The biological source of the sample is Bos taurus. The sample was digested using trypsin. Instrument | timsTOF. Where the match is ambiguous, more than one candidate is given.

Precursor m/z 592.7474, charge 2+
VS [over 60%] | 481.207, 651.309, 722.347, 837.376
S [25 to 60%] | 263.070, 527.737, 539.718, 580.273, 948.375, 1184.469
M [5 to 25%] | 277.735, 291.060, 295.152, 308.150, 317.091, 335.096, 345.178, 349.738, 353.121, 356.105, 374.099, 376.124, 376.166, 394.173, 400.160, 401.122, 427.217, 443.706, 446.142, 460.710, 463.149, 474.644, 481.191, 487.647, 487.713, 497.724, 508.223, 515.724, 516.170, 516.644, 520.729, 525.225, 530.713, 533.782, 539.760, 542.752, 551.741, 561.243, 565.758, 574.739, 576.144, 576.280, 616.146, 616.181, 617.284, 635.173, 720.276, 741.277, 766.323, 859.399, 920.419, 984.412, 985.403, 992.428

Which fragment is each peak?
345.18,int. AVSS
376.17,y(3)-H2O
394.17,y(3)
463.15,b(4)
481.21,y(4)
516.17,b(5)-H2O
580.27,y(5)
651.31,y(6)
722.35,y(7)
837.38,y(8)
984.41,y(9)

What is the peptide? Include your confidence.
AEM[Oxidation]DAAVSSC[Carbamidomethyl]K - 99%

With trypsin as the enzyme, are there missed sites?
Zero missed sites.

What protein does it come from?
Methylmalonate-semialdehyde/malonate-semialdehyde dehydrogenase [acylating], mitochondrial (ALDH6A1, Q07536), residues 79 to 89.

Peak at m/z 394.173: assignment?
m/z 394.173 is assigned as y(3), that is, the last 3 residues (SCK), charge 1+.